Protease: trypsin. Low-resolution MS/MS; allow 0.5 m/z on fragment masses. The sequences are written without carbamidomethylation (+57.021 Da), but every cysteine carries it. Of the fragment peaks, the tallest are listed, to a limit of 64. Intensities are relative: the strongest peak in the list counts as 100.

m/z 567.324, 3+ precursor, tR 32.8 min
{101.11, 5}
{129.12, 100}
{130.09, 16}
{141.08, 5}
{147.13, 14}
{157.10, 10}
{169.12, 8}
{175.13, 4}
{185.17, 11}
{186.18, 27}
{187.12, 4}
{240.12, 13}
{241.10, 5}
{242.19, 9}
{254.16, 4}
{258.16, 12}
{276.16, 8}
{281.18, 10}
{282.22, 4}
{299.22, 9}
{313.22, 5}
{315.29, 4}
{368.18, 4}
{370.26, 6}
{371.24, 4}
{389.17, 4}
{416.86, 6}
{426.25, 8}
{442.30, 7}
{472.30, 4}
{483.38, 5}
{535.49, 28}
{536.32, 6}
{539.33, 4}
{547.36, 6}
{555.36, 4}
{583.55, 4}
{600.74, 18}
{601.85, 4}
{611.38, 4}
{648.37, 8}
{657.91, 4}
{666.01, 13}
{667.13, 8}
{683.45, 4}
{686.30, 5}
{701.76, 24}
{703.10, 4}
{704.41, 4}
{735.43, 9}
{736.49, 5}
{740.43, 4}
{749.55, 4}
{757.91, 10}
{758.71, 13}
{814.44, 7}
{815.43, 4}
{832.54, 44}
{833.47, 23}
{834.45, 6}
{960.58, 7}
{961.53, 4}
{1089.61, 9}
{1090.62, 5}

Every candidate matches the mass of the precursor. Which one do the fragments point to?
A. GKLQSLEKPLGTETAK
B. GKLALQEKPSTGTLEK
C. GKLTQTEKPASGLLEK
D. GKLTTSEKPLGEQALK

Option B, GKLALQEKPSTGTLEK. b and y ions matched in the spectrum: 8 for A, 22 for B, 11 for C and 7 for D.

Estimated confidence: high, 99%
Annotated peaks: y1-H2O+ at 129.12; y1+ at 147.13; b2-NH3+ at 169.12; b2+ at 186.18; b5++ at 242.19; y2-H2O+ at 258.16; y2+ at 276.16; b3-H2O+ at 281.18; b3+ at 299.22; y7++ at 368.18; b4+ at 370.26; y8++ at 416.86; b8-NH3++ or b8-H2O++ at 426.25; b5+ at 483.38; y5+ at 547.36; b6+ at 611.38; y6+ at 648.37; y12++ at 666.01; y13++ at 701.76; y7+ at 735.43; y7+ M+1 at 736.49; b7+ at 740.43; y14++ at 757.91; y8-H2O+ at 814.44; y8+ at 832.54; y8+ M+1 at 833.47; y9+ at 960.58; y9+ M+1 at 961.53; y10+ at 1089.61; y10+ M+1 at 1090.62